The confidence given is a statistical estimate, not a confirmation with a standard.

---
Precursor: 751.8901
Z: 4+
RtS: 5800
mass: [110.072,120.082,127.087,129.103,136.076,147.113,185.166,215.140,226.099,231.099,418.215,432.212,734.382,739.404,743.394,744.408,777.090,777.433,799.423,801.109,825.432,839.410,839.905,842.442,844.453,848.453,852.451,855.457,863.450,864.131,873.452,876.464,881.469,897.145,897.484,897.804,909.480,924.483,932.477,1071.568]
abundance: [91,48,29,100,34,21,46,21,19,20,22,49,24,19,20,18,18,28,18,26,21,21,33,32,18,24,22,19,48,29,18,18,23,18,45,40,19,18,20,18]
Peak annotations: y8 863.45, y14 2+ 743.39, b7 2+ 432.21, b19 2+ 1071.57, b23 3+ 848.45, a2 185.17, immonium H 110.07, immonium F 120.08
Sequence: VIHDNFHIIEGLMTTVHAITATQKTVD 0.30
Neutral mass: 3003.531 Da

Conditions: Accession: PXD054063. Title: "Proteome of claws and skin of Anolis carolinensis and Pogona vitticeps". Species listed for the study: Anolis carolinensis and Pogona vitticeps. Conditions of this sample: material: back skin. Proteins were digested with trypsin. Note that the data were acquired on Orbitrap Exploris 480 with HCD fragmentation.